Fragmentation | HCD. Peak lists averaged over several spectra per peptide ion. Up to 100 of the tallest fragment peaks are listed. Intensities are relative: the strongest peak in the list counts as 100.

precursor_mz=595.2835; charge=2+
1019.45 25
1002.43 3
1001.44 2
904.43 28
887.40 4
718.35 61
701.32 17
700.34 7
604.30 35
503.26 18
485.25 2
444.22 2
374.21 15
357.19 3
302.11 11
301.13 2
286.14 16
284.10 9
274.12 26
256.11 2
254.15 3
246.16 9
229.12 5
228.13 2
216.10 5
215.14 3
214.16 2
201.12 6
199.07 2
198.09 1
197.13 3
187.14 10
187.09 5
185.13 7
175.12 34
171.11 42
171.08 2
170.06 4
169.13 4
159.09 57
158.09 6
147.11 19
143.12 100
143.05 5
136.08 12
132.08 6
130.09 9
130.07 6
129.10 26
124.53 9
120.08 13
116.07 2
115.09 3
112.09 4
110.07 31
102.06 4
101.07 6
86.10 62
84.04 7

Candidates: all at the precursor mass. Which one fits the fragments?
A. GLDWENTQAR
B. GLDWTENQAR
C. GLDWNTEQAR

Option: C; peptide: GLDWNTEQAR. Matched ions (b and y): 8 for A, 8 for B and 10 for C.

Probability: 99%
Matched peaks:
  84.04 E-H2O immonium
  86.10 L/I immonium
  101.07 Q immonium
  102.06 E immonium
  112.09 R-NH3 immonium
  143.12 a(2)
  158.09 y(1)-NH3
  159.09 W immonium
  171.11 b(2)
  175.12 y(1)
  198.09 internal-NT-H2O
  201.12 internal-LD-CO
  216.10 internal-NT
  229.12 internal-LD
  246.16 y(2)
  274.12 internal-DW-CO
  286.14 b(3)
  301.13 internal-WN
  302.11 internal-DW
  357.19 y(3)-NH3
  374.21 y(3)
  485.25 y(4)-H2O
  503.26 y(4)
  604.30 y(5)
  700.34 y(6)-H2O
  701.32 y(6)-NH3
  718.35 y(6)
  887.40 y(7)-NH3
  904.43 y(7)
  1001.44 y(8)-H2O
  1002.43 y(8)-NH3
  1019.45 y(8)